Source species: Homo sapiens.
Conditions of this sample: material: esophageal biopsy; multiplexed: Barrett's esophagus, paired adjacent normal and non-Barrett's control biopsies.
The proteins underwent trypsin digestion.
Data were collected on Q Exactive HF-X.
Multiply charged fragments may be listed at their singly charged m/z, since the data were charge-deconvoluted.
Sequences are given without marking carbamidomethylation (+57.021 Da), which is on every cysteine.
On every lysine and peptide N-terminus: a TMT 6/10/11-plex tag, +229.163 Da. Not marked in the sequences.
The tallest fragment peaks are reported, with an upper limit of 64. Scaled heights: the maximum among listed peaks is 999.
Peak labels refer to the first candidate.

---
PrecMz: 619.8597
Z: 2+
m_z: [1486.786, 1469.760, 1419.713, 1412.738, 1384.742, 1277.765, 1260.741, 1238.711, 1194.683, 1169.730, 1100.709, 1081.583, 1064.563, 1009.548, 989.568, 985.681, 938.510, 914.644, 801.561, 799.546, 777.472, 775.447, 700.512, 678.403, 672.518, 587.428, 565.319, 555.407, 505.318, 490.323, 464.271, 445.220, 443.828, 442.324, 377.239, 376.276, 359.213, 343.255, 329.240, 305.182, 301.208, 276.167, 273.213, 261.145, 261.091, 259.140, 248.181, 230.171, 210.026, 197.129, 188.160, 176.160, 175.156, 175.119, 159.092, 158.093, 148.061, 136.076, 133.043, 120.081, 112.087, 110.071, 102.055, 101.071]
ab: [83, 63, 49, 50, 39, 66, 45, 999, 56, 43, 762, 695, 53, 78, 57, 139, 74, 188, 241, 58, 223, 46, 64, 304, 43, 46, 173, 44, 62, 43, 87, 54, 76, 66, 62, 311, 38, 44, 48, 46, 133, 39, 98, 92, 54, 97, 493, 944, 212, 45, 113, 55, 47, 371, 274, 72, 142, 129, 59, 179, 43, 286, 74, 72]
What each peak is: y1 +R (175.119) | y2 +T (276.167) | y6 (775.447) | y7 +Y (938.510) | b1 +A (301.208) | b2 +Y (464.271) | b3 +T (565.319) | b4 +L (678.403) | b5 +V (777.472) | y1-NH3 (158.093) | y2-NH3 (259.140) | y3-NH3 (445.220) | a1 (273.213) | precursor (1238.711) | immonium R-NH3 (112.087) | immonium Y (136.076) | immonium W (159.092) | cleaved tag (230.171)
Rank 1: AYTLVWTR
Probability correct: 0.99
Backbone bonds with an ion: 7 of 7 | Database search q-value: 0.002 | From protein: Basement membrane-specific heparan sulfate proteoglycan core protein (HSPG2, P98160) | Organism: Homo sapiens | Observed mass: 1237.705 Da | Peptide ends: one end was not made by the enzyme | Stretches of unproven order: none